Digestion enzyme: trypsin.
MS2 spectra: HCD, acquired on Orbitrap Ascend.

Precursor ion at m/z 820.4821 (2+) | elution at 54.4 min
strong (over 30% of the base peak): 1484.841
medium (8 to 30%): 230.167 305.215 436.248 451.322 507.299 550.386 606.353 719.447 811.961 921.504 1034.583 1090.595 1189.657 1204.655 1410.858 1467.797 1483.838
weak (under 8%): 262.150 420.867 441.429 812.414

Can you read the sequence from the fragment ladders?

A neutral mass of 1638.950 Da follows from the precursor at m/z 820.4821 with charge 2+.

b ladder from the N-terminus, baseline proton = 1.007:
b1 436.248: +435.241 = M with the terminal +304.21
b2 507.299: +71.051 = A
b3 606.353: +99.054 = V
b4 719.447: +113.094 = L/I
b(n) 1090.595: +371.148 = a gap, left open
b(n) 1189.657: +99.062 = V
From the final b ion to the full peptide (MH+, water subtracted): 432.29 = K(+304.21)

Together the steps give (tmtpro)-MAVL<gap 371.148>VK(tmtpro), with each open stretch written as its mass. I and L are not distinguished.

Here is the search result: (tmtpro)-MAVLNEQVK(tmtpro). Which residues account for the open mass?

NEQ accounts for the 371.148 gap (calc. 371.144).
The whole peptide comes to 1638.962 Da, against 1638.950 measured.

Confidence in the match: secure
Explained peaks:
305.215	tag ion
436.248	b1+
451.322	y1+
507.299	b2+
550.386	y2+
606.353	b3+
719.447	b4+
811.961	prec-NH3++
1090.595	b7+
1189.657	b8+